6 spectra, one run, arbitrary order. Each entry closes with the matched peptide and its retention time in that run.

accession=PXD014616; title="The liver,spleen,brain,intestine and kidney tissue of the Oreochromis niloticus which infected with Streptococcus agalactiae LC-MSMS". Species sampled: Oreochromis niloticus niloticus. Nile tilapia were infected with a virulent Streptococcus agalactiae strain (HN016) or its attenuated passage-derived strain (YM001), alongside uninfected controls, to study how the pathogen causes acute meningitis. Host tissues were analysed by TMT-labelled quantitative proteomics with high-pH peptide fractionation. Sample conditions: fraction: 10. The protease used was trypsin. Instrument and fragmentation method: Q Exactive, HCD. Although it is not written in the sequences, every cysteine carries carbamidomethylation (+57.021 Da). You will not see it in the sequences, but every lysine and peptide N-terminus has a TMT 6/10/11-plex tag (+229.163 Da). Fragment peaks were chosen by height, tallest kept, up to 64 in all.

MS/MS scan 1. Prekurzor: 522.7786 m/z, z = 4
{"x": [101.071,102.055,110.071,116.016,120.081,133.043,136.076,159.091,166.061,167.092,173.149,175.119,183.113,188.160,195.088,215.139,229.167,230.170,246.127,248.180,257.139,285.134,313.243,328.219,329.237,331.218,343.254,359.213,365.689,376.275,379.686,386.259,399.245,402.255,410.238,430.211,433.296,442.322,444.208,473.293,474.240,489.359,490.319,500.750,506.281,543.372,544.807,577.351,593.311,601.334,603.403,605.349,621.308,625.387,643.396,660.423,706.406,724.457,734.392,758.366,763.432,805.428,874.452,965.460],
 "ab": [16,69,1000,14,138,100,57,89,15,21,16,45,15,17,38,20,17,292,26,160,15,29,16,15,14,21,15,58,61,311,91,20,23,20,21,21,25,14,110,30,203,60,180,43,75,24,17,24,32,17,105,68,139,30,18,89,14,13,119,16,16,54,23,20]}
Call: EDFHELFSGHGNIK (prob. 99%)
Annotated peaks: 110.071 immonium H | 376.275 y1 | 230.170 tag ion | 474.240 b2 | 621.308 b3 | 120.081 immonium F | 734.392 y11(2+) | 444.208 b5(2+) | 603.403 y3 | 379.686 b4(2+) | 660.423 y4 | 102.055 immonium E | 489.359 y2 | 359.213 b1 | 500.750 b6(2+) | 195.088 GH internal | 593.311 a3 | 285.134 FH internal | 399.245 y5(2+) | 331.218 a1 | 167.092 GH-CO internal | 643.396 y4-NH3 | 544.807 y8(2+) | 758.366 b4 | 257.139 FH-CO internal
Eluted at 56.0 min

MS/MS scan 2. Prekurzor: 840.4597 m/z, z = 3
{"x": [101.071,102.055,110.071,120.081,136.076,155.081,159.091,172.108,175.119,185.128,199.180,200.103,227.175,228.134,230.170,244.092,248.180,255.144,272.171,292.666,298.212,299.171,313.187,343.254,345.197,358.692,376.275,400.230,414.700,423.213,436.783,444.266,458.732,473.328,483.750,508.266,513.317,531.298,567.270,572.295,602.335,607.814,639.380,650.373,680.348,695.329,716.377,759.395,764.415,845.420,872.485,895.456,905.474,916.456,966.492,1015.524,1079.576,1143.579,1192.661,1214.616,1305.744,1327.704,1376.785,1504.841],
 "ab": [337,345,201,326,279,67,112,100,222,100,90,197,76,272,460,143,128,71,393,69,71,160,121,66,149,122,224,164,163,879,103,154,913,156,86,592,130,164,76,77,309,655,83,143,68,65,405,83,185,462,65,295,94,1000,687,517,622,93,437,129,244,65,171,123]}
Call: DVSANEAVQALLIAMNHLQPR (prob. 99%)
Annotated peaks: 916.456 b7 | 966.492 y8 | 1079.576 y9 | 1015.524 b8 | 845.420 b6 | 230.170 tag ion | 1192.661 y10 | 716.377 b5 | 272.171 y2 | 102.055 immonium E | 101.071 immonium Q | 602.335 b4 | 895.456 y7 | 228.134 VQ internal | 1305.744 y11 | 175.119 y1 | 110.071 immonium H | 200.103 QA internal | 764.415 y6 | 1376.785 y12 | 400.230 y3 | 531.298 b3 | 299.171 AVQ internal | 444.266 b2 | 345.197 b1 | 650.373 y5 | 244.092 NE internal | 513.317 y4 | 1214.616 b10 | 1504.841 y13 | 313.187 QAL internal | 185.128 AL internal | 172.108 QA-CO internal | 1143.579 b9 | 199.180 LL-CO internal | 483.750 y8(2+) | 227.175 LL internal | 298.212 ALL internal | 255.144 y2-NH3 | 1327.704 b11
Eluted at 90.7 min

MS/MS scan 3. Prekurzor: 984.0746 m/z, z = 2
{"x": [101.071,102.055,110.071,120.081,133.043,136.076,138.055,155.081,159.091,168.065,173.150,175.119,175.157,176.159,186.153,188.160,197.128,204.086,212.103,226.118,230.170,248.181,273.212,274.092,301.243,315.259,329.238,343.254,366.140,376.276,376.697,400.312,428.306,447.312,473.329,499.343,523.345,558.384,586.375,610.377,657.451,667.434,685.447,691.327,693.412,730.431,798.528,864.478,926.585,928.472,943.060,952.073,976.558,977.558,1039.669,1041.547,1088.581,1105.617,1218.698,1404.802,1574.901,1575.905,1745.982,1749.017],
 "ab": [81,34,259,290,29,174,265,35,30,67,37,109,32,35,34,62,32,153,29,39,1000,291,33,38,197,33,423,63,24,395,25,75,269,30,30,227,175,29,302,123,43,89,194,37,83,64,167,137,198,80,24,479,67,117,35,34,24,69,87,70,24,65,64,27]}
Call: VVASVLQLGNM(ox)SFK (prob. 99%)
Annotated peaks: 230.170 tag ion | 952.073 p-CH4SO(2+) | 329.238 b1 | 376.276 y1 | 586.375 b4 | 120.081 immonium F | 428.306 b2 | 499.343 b3 | 926.585 b7 | 301.243 a1 | 685.447 b5 | 523.345 y2 | 798.528 b6 | 864.478 y6-CH4SO | 610.377 y3 | 977.558 y7-CH4SO | 667.434 b5-H2O | 1218.698 y9-CH4SO | 693.412 y4-CH4SO | 101.071 immonium Q | 928.472 y6 | 400.312 a2 | 1404.802 y11-CH4SO | 1105.617 y8-CH4SO | 657.451 a5 | 1039.669 b8 | 558.384 a4 | 1574.901 y13-CH4SO
Eluted at 81.8 min

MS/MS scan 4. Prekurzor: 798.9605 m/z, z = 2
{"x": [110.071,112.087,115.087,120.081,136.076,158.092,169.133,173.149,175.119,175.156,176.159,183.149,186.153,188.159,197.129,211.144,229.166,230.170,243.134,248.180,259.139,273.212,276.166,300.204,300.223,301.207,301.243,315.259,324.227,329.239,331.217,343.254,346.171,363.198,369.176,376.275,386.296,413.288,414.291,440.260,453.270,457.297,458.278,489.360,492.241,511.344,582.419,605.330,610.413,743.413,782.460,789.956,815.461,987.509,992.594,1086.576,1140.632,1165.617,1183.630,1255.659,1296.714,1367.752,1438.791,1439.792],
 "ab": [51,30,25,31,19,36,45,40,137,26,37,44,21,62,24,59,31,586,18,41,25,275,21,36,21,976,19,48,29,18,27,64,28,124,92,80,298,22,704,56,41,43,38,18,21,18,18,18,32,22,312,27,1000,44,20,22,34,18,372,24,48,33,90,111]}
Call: AIPVGDPLLESTR (prob. 99%)
Annotated peaks: 815.461 y7 | 301.207 b1 | 414.291 b2 | 230.170 tag ion | 1183.630 y11 | 782.460 b6 | 386.296 a2 | 273.212 a1 | 175.119 y1 | 363.198 y3 | 369.176 PVGD internal | 211.144 IP internal | 1296.714 y12 | 169.133 PV-CO internal | 183.149 IP-CO internal | 987.509 y9 | 453.270 PLLE internal | 158.092 y1-NH3 | 610.413 b4 | 112.087 immonium R-NH3 | 324.227 PLL internal | 346.171 y3-NH3 | 789.956 p-H2O(2+) | 259.139 y2-NH3 | 197.129 PV internal | 1086.576 y10 | 492.241 y4 | 276.166 y2 | 992.594 b8 | 1165.617 y11-H2O | 243.134 LE internal | 605.330 y5 | 511.344 b3 | 582.419 a4
Eluted at 64.7 min

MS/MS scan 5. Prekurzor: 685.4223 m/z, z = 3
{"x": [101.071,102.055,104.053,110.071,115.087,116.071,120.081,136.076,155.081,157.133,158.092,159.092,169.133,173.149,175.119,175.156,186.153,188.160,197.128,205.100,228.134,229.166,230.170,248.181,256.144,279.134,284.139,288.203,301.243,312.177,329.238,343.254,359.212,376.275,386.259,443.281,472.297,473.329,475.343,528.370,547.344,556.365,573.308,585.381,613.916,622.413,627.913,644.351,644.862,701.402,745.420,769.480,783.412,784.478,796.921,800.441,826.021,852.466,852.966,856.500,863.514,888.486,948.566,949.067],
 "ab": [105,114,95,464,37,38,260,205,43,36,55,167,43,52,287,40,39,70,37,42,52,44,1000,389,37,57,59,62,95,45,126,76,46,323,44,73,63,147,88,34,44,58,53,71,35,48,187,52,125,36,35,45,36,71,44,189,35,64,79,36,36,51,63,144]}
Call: VNLEVIKPWITQR (prob. 99%)
Annotated peaks: 230.170 tag ion | 175.119 y1 | 800.441 y6 | 627.913 b7(2+) | 159.092 immonium W | 329.238 b1 | 102.055 immonium E | 101.071 immonium Q | 301.243 a1 | 443.281 b2 | 784.478 b5 | 556.365 b3 | 158.092 y1-NH3 | 769.480 b9(2+) | 863.514 y12(2+) | 783.412 y6-NH3 | 826.021 b10(2+) | 528.370 a3
Eluted at 76.2 min

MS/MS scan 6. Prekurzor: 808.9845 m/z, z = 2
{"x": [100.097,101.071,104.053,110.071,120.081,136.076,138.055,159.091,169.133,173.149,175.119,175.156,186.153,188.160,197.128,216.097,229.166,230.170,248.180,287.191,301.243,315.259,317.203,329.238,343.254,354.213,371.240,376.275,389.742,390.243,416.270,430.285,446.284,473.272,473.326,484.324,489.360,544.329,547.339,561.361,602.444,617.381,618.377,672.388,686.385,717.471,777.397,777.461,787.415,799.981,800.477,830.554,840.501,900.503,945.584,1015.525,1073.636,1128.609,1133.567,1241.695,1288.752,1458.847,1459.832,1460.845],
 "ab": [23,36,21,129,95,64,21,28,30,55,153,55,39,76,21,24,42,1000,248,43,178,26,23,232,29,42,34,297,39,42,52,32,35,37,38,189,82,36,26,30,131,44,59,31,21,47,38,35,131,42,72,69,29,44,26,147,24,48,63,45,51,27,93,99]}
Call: VSQQDLDLLK (prob. 99%)
Annotated peaks: 230.170 tag ion | 376.275 y1 | 329.238 b1 | 301.243 a1 | 1015.525 b7 | 602.444 y3 | 787.415 b5 | 489.360 y2 | 800.477 p-NH3(2+) | 830.554 y5 | 416.270 b2 | 1128.609 b8 | 717.471 y4 | 1241.695 b9 | 900.503 b6 | 799.981 p-H2O(2+) | 101.071 immonium Q | 544.329 b3 | 672.388 b4 | 945.584 y6 | 1073.636 y7
Probable co-eluting peptide: VTMTDQLDLPVR [z=2] - 175.119 y1 | 371.240 y3 | 430.285 b2 | 484.324 y4 | 777.397 b5 | 1133.567 b8
Eluted at 65.1 min